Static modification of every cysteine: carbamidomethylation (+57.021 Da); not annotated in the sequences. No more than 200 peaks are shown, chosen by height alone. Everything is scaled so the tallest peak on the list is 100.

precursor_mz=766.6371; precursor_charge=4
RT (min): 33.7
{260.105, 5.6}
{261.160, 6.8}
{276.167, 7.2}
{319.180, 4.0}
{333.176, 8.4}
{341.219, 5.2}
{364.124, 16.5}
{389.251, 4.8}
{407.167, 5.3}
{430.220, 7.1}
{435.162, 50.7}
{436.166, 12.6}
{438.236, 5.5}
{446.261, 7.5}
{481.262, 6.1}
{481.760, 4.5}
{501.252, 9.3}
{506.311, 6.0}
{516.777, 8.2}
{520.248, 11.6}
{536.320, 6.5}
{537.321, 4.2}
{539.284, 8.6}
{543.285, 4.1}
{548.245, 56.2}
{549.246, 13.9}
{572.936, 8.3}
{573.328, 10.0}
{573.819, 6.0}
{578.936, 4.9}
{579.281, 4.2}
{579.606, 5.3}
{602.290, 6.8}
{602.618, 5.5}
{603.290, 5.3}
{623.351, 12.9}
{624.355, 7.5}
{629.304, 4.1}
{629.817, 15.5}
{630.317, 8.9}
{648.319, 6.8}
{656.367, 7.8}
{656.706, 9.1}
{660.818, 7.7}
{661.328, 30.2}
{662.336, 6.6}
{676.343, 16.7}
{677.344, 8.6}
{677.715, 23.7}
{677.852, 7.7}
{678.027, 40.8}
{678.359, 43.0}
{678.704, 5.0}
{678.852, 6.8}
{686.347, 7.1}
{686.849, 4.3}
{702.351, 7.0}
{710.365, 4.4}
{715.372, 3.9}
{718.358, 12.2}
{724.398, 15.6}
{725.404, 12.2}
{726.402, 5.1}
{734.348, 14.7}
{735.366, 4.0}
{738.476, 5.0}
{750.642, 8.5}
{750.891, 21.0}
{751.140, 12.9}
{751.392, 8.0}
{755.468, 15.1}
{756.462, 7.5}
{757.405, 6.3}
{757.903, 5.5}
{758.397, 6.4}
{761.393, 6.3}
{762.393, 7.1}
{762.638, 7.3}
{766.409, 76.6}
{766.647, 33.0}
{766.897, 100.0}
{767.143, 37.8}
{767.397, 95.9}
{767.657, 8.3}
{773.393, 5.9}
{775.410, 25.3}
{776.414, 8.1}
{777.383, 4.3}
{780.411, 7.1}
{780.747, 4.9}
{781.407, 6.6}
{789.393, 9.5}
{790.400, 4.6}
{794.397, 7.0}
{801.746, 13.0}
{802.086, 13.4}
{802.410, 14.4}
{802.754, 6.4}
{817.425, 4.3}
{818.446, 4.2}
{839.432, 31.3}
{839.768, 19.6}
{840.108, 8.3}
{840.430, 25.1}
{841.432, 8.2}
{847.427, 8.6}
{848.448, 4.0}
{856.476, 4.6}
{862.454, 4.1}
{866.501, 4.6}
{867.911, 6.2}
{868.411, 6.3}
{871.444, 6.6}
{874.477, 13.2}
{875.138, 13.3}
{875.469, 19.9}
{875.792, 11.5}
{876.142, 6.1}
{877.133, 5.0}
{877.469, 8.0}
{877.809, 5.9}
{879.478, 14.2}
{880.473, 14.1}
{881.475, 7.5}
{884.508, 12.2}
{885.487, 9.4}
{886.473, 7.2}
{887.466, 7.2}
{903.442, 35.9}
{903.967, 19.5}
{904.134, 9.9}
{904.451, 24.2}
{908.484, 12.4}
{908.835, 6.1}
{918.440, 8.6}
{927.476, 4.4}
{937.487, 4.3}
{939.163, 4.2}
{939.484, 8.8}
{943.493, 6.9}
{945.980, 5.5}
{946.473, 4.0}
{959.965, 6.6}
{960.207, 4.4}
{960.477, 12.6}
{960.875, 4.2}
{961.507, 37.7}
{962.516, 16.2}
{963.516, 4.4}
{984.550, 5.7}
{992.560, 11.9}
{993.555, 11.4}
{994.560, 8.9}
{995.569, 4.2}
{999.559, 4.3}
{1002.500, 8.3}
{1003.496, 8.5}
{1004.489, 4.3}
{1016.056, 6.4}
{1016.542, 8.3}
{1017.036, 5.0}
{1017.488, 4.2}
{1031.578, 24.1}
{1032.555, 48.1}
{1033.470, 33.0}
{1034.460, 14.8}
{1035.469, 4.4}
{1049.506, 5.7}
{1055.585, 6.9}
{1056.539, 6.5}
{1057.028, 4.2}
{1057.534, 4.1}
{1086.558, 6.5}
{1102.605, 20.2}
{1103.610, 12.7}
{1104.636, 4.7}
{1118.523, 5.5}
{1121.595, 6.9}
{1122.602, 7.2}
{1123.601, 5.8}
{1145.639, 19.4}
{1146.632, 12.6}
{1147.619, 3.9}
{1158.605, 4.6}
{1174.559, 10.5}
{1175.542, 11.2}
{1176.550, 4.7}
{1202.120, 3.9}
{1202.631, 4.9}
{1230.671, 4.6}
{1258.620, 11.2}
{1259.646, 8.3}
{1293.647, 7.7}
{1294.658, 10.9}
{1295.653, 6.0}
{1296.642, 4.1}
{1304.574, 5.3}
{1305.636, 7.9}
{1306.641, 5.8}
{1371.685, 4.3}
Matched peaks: 438.24 (y3 +YQK), 539.28 (y4 +T), 676.34 (y5 +H), 775.41 (y6 +V), 874.48 (y7 +V), 961.51 (y8 +S), 481.26 (y8^2+), 1032.56 (y9 +A), 516.78 (y9^2+), 1145.64 (y10 +L), 573.33 (y10^2+), 1016.06 (y18^2+), 677.72 (y18^3+), 1202.12 (y22^2+), 801.75 (y22^3+), 839.43 (y23^3+ +L), 877.13 (y24^3+ +L), 939.16 (y26^3+ +DA), 364.12 (b3 +(pyro)-QHD), 435.16 (b4 +A), 548.25 (b5 +L), 661.33 (b6 +L), 718.36 (b7 +G), 789.39 (b8 +A), 918.44 (b9 +E), 1033.47 (b10 +D), 1258.62 (b12 +PK), 629.82 (b12^2+), 1371.69 (b13 +L), 686.35 (b13^2+), 794.40 (b15^2+ +SE), 867.91 (b16^2+ +M(ox)), 578.94 (b16^3+), 903.44 (b17^2+ +A), 959.97 (b18^2+ +L), 757.41 (y6-18), 758.40 (y6-17), 856.48 (y7-18), 943.49 (y8-18), 656.37 (y12-18^2+), 1086.56 (b21-18^2+), 407.17 (a4), 761.39 (a8), 750.64 (parent-64^4+), 762.39 (parent-17^4+), 766.65 (parent^4+), 702.35 (internal-PKLSEM(ox)), 436.17 (b4 isotope), 481.76 (y8^2+ isotope), 549.25 (b5 isotope), 630.32 (b12^2+ isotope), 662.34 (b6 isotope), 677.34 (y5 isotope), 686.85 (b13^2+ isotope), 750.89 (parent-64^4+ isotope), 751.14 (parent-64^4+ 2nd isotope), 751.39 (parent-64^4+ 3rd isotope), 762.64 (parent-17^4+ isotope), 766.90 (parent^4+ isotope), 767.14 (parent^4+ 2nd isotope), 767.40 (parent^4+ 3rd isotope), 776.41 (y6 isotope), 790.40 (b8 isotope), 802.09 (y22^3+ isotope), 839.77 (y23^3+ isotope), 840.11 (y23^3+ 2nd isotope), 868.41 (b16^2+ isotope), 877.47 (y24^3+ isotope), 877.81 (y24^3+ 2nd isotope), 962.52 (y8 isotope), 963.52 (y8 2nd isotope), 1202.63 (y22^2+ isotope)
ID: (pyro)-QHDALLGAEDPKLSEM(ox)ALLASVVHTYQK
Match confidence: 0.90
Mods: cyclisation to pyroglutamate on the N-terminus and oxidation on M16
Share of listed intensity explained: 50%
Bond coverage: 22 of 27
From protein: Propionyl-CoA carboxylase, alpha subunit (pccA, Q1DDA2)
Position in protein: 445-472
Probable second peptide in the scan: LGMQAFEPVLIEGK (2+), giving 333.18 (y3), 446.26 (y4), 501.25 (b5), 648.32 (b6), 755.47 (y7), 884.51 (y8), 1031.58 (y9), 1230.67 (y11)

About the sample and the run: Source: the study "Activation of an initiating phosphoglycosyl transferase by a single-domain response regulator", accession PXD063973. The biological source of the sample is Myxococcus xanthus DK 1622. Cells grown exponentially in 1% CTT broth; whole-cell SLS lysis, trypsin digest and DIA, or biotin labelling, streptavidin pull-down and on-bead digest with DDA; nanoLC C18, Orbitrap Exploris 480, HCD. Sample details: strain: DK1622 background; material: cells. The proteins had been digested by trypsin. Fragmentation by HCD; spectra measured on Orbitrap Exploris 480.